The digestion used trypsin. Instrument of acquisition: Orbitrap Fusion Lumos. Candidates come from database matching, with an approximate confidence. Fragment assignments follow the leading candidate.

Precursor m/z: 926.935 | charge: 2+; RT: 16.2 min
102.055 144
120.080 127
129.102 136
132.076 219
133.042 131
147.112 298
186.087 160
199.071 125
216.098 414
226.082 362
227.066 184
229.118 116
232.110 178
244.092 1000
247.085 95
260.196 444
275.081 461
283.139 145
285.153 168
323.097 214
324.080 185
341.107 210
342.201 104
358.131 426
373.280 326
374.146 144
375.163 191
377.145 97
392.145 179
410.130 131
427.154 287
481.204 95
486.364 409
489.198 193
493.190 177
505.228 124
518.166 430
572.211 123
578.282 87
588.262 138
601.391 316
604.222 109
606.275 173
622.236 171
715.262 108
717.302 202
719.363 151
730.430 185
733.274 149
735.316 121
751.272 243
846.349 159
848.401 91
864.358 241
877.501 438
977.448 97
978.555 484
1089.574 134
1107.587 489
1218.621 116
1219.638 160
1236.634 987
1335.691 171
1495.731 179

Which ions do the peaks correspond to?
147.112 -> y1, 260.196 -> y2, 373.280 -> y3, 486.364 -> y4, 601.391 -> y5, 730.430 -> y6, 877.501 -> y7, 978.555 -> y8, 1107.587 -> y9, 1236.634 -> y10, 1335.691 -> y11, 1495.731 -> y12, 244.092 -> b2, 358.131 -> b3, 518.166 -> b4, 129.102 -> y1-18, 1089.574 -> y9-18, 1218.621 -> y10-18, 226.082 -> b2-18, 227.066 -> b2-17, 341.107 -> b3-17, 216.098 -> a2, 229.118 -> internal-VE, 247.085 -> internal-NC(cam)-28, 275.081 -> internal-NC(cam), 342.201 -> internal-DLL, 374.146 -> internal-NC(cam)V, 392.145 -> internal-FED, 493.190 -> internal-TFED, 505.228 -> internal-FEDL, 102.055 -> imm. E, 120.080 -> imm. F, 133.042 -> imm. C(cam)

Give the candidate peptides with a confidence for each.
NENC(cam)VEETFEDLLLK
Estimated confidence: 99%
Other possibilities: none close

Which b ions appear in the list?
b2, b3 and b4.

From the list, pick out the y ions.
y1, y2, y3, y4, y5, y6, y7, y8, y9, y10, y11 and y12.

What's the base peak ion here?
What appears at m/z 244.092 is b2, namely the first 2 residues (NE), charge 1+.